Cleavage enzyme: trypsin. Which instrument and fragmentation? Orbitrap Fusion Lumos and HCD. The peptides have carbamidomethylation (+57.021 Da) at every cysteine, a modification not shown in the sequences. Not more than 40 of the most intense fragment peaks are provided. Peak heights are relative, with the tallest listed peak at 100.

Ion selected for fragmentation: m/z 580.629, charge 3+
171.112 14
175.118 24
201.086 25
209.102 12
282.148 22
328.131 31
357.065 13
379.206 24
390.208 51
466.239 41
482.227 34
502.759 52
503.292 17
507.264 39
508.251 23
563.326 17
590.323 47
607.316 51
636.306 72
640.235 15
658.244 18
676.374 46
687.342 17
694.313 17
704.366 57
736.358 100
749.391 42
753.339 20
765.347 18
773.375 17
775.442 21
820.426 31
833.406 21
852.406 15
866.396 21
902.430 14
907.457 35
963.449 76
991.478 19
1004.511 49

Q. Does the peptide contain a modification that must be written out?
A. None to report.

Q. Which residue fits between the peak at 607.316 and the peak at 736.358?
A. Here the gap is 129.042, a match for glutamate (E) with its residue mass of 129.043.

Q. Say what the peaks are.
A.
- y1, 175.118
- y4, 507.264
- y5, 636.306
- y6, 749.391
- y7, 820.426
- y8, 907.457
- y9, 1004.511
- y9^2+, 502.759
- b2, 209.102
- b4, 379.206
- b5, 508.251
- b6, 607.316
- b7, 736.358
- b8, 833.406
- b10, 991.478
- b9-H2O, 902.430
- GL internal, 171.112

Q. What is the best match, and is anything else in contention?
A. AHGLEVEPSALEQGFR
Est. probability: 99%
Could also be: -
Probably co-isolated: HGGTIPIVPTAEFQDR, 3+, precursor 579.97. Ions: b5 466.239, b7 676.374, y5 694.313, y6 765.347, b8 775.442, y7 866.396, y8 963.449